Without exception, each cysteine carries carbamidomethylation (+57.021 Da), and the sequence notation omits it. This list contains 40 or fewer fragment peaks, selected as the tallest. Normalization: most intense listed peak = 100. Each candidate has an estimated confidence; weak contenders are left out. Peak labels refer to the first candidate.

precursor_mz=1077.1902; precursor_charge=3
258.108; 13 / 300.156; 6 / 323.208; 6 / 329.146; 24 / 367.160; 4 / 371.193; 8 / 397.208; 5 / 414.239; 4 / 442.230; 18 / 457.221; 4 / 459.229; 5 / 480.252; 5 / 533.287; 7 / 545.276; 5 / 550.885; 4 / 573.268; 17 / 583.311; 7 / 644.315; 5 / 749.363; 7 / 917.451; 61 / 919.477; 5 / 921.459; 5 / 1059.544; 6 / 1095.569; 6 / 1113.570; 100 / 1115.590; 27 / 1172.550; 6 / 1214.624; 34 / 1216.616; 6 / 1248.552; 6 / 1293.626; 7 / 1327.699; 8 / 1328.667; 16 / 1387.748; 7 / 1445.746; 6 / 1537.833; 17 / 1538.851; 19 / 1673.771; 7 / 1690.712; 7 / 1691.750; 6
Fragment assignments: 533.29: y4, 749.36: y6, 917.45: y8, 459.23: y8^2, 1113.57: y10, 1214.62: y11, 1327.70: y12, 1537.83: y14, 1059.54: y19^2, 258.11: b3, 371.19: b4, 644.32: y5-18, 1095.57: y10-18, 300.16: internal ADL
Rank 1: AADLM[+15.9949]AYCEAHAKEDPLLTPVPASENPFR
How sure: 90%
Molecular formula: C141H217N37O46S2
Calculated mass: 3228.5220 Da
Precursor error: +8.3 ppm
Intensity explained: 55%
Protein: Guanine nucleotide-binding protein G(I)/G(S)/G(O) subunit gamma-2 (GNG2, P59768)
Taxon: Homo sapiens
Neutral mass: 3228.549 Da

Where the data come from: In terms of species, the sample is from Homo sapiens. Recorded for this sample: material: colon mucosa biopsy; clinical group: rheumatoid arthritis, gastrointestinal healthy; method: label-free LC-MS/MS, Q Exactive Plus, positive DDA. Precursor fragmentation: HCD.